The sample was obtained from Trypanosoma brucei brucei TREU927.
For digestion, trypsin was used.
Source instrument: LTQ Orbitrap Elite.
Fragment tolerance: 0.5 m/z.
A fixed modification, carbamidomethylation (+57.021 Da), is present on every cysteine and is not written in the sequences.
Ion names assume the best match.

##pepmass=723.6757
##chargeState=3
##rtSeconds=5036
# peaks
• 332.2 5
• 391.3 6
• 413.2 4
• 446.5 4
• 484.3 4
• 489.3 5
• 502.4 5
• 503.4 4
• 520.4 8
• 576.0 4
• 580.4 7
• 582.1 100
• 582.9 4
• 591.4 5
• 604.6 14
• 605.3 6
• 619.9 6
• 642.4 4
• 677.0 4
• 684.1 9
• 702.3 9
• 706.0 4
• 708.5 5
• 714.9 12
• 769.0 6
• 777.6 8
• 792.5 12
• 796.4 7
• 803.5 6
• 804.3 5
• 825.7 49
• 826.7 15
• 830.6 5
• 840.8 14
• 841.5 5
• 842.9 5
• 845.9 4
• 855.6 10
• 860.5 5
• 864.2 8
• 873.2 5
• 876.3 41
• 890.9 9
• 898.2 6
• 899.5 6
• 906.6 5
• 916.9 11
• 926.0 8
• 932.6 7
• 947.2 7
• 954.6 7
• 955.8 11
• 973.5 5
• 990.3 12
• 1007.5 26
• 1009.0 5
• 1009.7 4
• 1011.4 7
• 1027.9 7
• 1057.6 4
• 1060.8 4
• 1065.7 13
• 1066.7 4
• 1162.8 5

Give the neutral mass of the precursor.
Neutral mass = 3 × (m/z − 1.00728) = 2168.005 Da.

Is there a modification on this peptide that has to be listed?
None to report.

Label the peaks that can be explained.
| m/z | ion |
|---|---|
| 502.4 | b5-H2O |
| 520.4 | b5 |
| 580.4 | y4 |
| 582.1 | y9++ |
| 684.1 | y11++ |
| 708.5 | y5 |
| 803.5 | b7 |
| 825.7 | y13++ |
| 855.6 | y6 |
| 860.5 | b8 |
| 876.3 | y14++ |
| 1007.5 | b9 |
| 1065.7 | y8 |
| 1066.7 | y8 13C |
| 1162.8 | y9 |

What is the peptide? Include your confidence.
  SEAMTPWGFPPLFQFEER	99%

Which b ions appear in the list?
b5, b7, b8 and b9.

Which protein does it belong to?
Uncharacterized protein (Tb10.70.4220, Q38BS2), residues 225 to 242.

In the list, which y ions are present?
y4, y5, y6, y8, y9, y11, y13 and y14.